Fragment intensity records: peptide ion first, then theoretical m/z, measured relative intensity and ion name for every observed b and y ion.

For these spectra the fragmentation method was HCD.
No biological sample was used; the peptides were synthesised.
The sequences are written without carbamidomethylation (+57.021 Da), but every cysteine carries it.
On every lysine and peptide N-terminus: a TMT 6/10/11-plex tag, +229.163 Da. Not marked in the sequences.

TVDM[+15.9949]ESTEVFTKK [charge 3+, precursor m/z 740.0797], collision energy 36
331.218 423 b1
367.270 154 y2^2
376.276 653 y1
417.794 230 y3^2
430.286 307 b2
491.328 423 y4^2
540.863 500 y5^2
545.313 999 b3
605.384 269 y6^2
655.908 192 y7^2
692.349 115 b4
699.424 346 y8^2
733.534 192 y2
763.945 192 y9^2
821.391 154 b5
834.581 384 y3
837.463 154 y10^2
894.976 38 y11^2
908.423 77 b6
921.982 77 b12^2
944.511 77 y12^2
981.650 500 y4
1080.718 192 y5
1138.514 115 b8
1209.761 77 y6
1237.582 77 b9
1310.808 115 y7
1384.650 38 b10
1397.840 77 y8
1842.956 77 b12

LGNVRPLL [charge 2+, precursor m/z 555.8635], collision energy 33
245.186 36 y2
342.239 291 y3
343.254 218 b1
385.248 999 b5^2
400.276 36 b2
433.774 36 b6^2
490.316 291 b7^2
498.340 18 y4
514.319 182 b3
597.408 36 y5
613.387 109 b4
768.473 164 y7
769.488 91 b5

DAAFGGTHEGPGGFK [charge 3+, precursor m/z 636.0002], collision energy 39
345.197 390 b1
367.724 60 y5^2
376.276 589 y1
416.234 460 b2
487.271 939 b3
493.748 150 b8^2
523.344 240 y2
529.285 30 y8^2
558.270 110 b9^2
580.366 300 y3
586.780 80 b10^2
634.340 559 b4
637.387 390 y4
691.361 440 b5
734.440 539 y5
748.383 999 b6
791.461 719 y6
849.430 939 b7
920.504 230 y7
986.489 40 b8
1057.563 20 y8
1115.532 20 b9

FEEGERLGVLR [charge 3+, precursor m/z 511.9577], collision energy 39
175.119 999 y1
279.192 20 y5^2
288.203 200 y2
357.243 320 y6^2
377.239 230 b1
387.271 60 y3
421.764 30 y7^2
444.293 739 y4
450.275 839 y8^2
489.248 280 b6^2
506.281 689 b2
514.796 450 y9^2
545.790 30 b7^2
557.377 569 y5
574.301 460 b8^2
579.317 170 y10^2
623.835 659 b9^2
635.324 420 b3
680.377 440 b10^2
692.345 290 b4
821.388 170 b5

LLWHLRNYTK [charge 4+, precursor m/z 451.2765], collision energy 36
343.254 749 b1
350.225 30 b6^3
376.276 629 y1
387.563 220 y7^3
388.240 60 b7^3
390.242 70 b4^2
455.769 180 y5^2
456.338 879 b2
477.323 260 y2
512.311 999 y6^2
524.835 40 b6^2
580.841 809 y7^2
581.856 270 b7^2
640.387 70 y3
642.418 200 b3
663.388 40 b8^2
673.880 130 y8^2
754.430 100 y4
779.477 40 b4
910.531 20 y5

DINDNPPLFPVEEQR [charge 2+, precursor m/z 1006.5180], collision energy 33
175.119 120 y1
303.178 220 y2
345.197 350 b1
432.220 120 y3
458.281 160 b2
561.263 40 y4
572.324 130 b3
606.325 50 y10^2
660.331 10 y5
687.351 999 b4
757.384 330 y6
801.394 649 b5
898.447 120 b6
904.452 110 y7
995.500 10 b7
1017.536 30 y8
1108.584 100 b8
1114.589 170 y9
1211.642 430 y10
1255.652 110 b9
1325.685 310 y11
1440.712 30 y12
1554.755 40 y13
1667.839 30 y14

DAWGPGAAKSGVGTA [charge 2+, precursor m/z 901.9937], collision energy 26
345.197 549 b1
416.234 480 b2
602.314 999 b3
656.874 120 b9^2
659.335 879 b4
700.390 80 b10^2
728.901 90 b11^2
729.899 50 y14^2
756.388 40 b5
778.435 310 b12^2
806.946 100 b13^2
813.409 160 b6
848.504 120 y7
857.470 150 b14^2
884.446 310 b7
919.541 70 y8
955.484 50 b8
1144.652 140 y11
1201.674 210 y12
1387.753 80 y13
1458.790 90 y14

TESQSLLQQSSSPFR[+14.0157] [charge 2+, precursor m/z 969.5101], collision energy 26
189.135 410 y1
331.218 300 b1
433.256 380 y3
460.260 999 b2
520.288 200 y4
547.292 310 b3
607.320 130 y5
675.351 609 b4
694.352 500 y6
762.383 400 b5
822.410 430 y7
875.467 809 b6
950.469 629 y8
988.551 959 b7
1063.553 569 y9
1116.610 509 b8
1176.637 150 y10
1244.668 360 b9
1263.669 300 y11
1331.700 260 b10
1418.732 190 b11
1478.760 579 y13
1505.765 260 b12
1607.802 290 y14

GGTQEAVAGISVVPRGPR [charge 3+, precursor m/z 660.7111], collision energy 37
175.119 316 y1
272.172 50 y2
287.192 50 b1
291.677 150 y5^2
329.193 150 y3
341.211 67 y6^2
344.213 50 b2
390.746 50 y7^2
434.262 133 y8^2
445.261 166 b3
485.294 17 y4
490.804 83 y9^2
519.314 166 y10^2
554.833 200 y11^2
573.319 400 b4
582.347 283 y5
604.367 67 y12^2
639.886 183 y13^2
681.415 117 y6
702.362 699 b5
704.407 67 y14^2
768.436 83 y15^2
773.399 999 b6
780.484 100 y7
818.960 33 y16^2
826.470 100 b15^2
847.471 67 y17^2
854.981 33 b16^2
867.516 366 y8
872.468 316 b7
903.507 200 b17^2
943.505 150 b8
980.600 67 y9
1000.526 466 b9
1037.621 250 y10
1108.659 250 y11
1113.610 50 b10
1200.642 33 b11
1207.727 50 y12
1278.764 33 y13
1398.779 50 b13